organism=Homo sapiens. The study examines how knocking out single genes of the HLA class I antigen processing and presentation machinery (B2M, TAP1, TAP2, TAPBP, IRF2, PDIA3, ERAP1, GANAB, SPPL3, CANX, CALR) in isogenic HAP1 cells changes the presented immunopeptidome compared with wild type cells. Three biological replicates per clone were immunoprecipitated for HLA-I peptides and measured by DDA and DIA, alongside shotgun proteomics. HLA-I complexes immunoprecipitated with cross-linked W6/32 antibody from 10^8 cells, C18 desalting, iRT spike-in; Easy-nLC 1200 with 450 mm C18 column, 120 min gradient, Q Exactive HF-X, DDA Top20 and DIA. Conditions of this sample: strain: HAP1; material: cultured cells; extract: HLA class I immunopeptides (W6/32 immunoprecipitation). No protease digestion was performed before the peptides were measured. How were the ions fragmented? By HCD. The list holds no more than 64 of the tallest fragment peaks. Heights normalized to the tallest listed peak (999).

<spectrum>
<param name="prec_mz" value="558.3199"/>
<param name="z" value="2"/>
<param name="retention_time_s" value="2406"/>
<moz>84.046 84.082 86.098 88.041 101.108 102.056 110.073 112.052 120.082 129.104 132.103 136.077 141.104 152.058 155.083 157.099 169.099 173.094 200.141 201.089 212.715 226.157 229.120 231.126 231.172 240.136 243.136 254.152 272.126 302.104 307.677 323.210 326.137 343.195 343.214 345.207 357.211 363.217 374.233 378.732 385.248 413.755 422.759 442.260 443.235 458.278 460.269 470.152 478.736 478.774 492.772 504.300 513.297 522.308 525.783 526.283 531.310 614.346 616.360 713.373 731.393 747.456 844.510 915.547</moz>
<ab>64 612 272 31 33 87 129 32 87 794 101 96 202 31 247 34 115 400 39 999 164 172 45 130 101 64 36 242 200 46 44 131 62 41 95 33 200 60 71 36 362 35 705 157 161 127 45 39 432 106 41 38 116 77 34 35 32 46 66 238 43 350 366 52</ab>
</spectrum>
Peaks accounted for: {"132.103": "y1", "231.172": "y2", "385.248": "y4", "522.308": "y5", "747.456": "y7", "374.233": "y7++", "844.510": "y8", "422.759": "y8++", "915.547": "y9", "458.278": "y9++", "201.089": "b2", "272.126": "b3", "731.393": "b7", "443.235": "b9++", "492.772": "b10++", "713.373": "b7-H2O", "173.094": "a2", "129.104": "int(GV-CO)", "141.104": "int(AP-CO)", "155.083": "int(PG)", "157.099": "int(GV)", "169.099": "int(AP)", "226.157": "int(PK)", "254.152": "int(PGV)", "323.210": "int(PPK)", "363.217": "int(PKH)", "460.269": "int(PPKH)", "614.346": "int(PPKHPG)", "616.360": "int(PKHPGV)", "84.046": "E-H2O immonium", "84.082": "K-NH3 immonium", "86.098": "L/I immonium", "101.108": "K immonium", "102.056": "E immonium", "110.073": "H immonium"}
Proposed peptide: AEAPPKHPGVL - near certain, 99%
Modifications: none
Calculated mass: 1114.6135 Da
Mass error: +10.5 ppm
Bond coverage: 7 of 10
Source protein: BAG family molecular chaperone regulator 3 (BAG3, O95817)
Species: Homo sapiens
Residues whose order the peaks leave open: A1-E2, P5-K6, P8-G9